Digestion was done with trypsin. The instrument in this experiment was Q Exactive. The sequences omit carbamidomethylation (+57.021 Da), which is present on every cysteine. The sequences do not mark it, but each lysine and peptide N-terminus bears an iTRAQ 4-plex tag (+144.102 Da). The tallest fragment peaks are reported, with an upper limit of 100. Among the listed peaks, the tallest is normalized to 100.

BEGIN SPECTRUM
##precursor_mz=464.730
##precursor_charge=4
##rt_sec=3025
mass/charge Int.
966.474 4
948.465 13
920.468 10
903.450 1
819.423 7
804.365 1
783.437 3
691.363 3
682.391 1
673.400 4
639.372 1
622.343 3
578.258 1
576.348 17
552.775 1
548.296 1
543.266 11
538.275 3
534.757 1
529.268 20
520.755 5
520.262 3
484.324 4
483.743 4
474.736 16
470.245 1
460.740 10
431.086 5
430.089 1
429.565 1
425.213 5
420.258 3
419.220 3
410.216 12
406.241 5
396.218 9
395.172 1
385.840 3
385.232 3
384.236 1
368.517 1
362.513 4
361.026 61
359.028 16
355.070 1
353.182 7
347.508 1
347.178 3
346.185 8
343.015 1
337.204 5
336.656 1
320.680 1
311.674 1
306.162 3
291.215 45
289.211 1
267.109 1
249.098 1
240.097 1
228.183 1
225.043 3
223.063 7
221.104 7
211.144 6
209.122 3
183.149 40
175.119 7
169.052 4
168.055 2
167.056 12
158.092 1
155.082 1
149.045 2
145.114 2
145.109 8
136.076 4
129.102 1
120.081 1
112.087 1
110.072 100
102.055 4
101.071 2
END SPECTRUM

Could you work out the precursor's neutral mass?
1854.891 Da, which is the difference m/z − 1.00728 multiplied by 4.

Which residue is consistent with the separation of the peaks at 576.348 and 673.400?
Difference 97.052, in line with proline (P) (residue mass 97.053).

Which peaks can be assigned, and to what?
101.071 -> Imm-Q, 102.055 -> Imm-E, 110.072 -> Imm-H, 112.087 -> Imm-R-NH3, 136.076 -> Imm-Y, 145.109 -> intact tag, 183.149 -> PI-CO internal, 211.144 -> PI internal, 249.098 -> EH-H2O internal, 267.109 -> EH internal, 291.215 -> y1, 311.674 -> b4(2+), 337.204 -> y5(2+), 346.185 -> b5-H3PO4(2+), 385.232 -> b2-NH3, 395.172 -> b5(2+), 406.241 -> y2, 410.216 -> b6-H3PO4(2+), 474.736 -> b7-H3PO4(2+), 543.266 -> b8-H3PO4(2+), 548.296 -> b3-NH3, 576.348 -> y4, 622.343 -> b4, 673.400 -> y5, 691.363 -> b5-H3PO4, 819.423 -> b6-H3PO4, 948.465 -> b7-H3PO4

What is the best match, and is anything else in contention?
TRYGS(ph)QEHPIGDK (99%)

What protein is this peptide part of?
Ras GTPase-activating protein 3 (Rasa3, Q60790), residues 805 to 817.

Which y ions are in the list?
y1, y2, y4 and y5.

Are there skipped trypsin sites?
1 skipped, after R2.